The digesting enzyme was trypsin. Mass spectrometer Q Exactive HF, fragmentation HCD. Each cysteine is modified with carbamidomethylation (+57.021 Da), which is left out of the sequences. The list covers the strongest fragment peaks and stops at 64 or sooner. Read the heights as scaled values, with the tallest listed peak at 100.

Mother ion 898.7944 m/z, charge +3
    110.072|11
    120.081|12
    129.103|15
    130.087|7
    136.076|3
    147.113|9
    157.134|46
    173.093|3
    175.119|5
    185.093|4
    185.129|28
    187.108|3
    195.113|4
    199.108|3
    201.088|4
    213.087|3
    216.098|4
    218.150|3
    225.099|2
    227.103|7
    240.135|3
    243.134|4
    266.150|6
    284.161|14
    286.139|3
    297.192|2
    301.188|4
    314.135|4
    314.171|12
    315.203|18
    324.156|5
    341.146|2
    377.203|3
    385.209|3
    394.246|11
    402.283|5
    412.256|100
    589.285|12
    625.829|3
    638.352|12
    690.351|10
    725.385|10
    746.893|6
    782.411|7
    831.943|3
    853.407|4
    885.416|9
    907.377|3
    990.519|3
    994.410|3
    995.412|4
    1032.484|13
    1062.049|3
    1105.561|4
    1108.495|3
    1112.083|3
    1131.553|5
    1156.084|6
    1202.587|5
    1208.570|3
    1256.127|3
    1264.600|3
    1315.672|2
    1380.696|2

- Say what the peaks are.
  110.07 is imm(H), 120.08 is imm(F), 129.10 is y1-H2O, 130.09 is y1-NH3, 147.11 is y1, 157.13 is a2, 173.09 is internal AT, 185.09 is internal SP, 185.13 is b2, 195.11 is internal PP, 199.11 is internal PE-CO, 201.09 is internal EA, 218.15 is y2, 227.10 is internal PE, 243.13 is internal LE, 266.15 is internal PPA, 297.19 is y3-H2O, 314.14 is internal SPE, 314.17 is b3, 315.20 is y3, 324.16 is internal PEP, 385.21 is b4, 394.25 is y4-H2O, 412.26 is y4, 625.83 is b11++, 638.35 is y6, 690.35 is b12++, 725.39 is y7, 746.89 is b13++, 782.41 is b14++, 831.94 is b15++, 853.41 is b8, 885.42 is y8, 1032.48 is y9, 1105.56 is b10-NH3, 1131.55 is y10, 1202.59 is y11, 1315.67 is y12

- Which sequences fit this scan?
  ALEATTEHIRQELAVFCSPEPPAK
Reliability: 0.99

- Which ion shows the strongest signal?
  m/z 412.256 is assigned as y4, that is, the last 4 residues (PPAK), charge 1+.

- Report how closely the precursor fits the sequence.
  The deviation from the calculated m/z of 898.7900 is +4.8 ppm.

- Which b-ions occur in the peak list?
  b2, b3, b4, b8, b11, b12, b13, b14 and b15.

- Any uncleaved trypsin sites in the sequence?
  No cut occurred after R10, so the count is 1.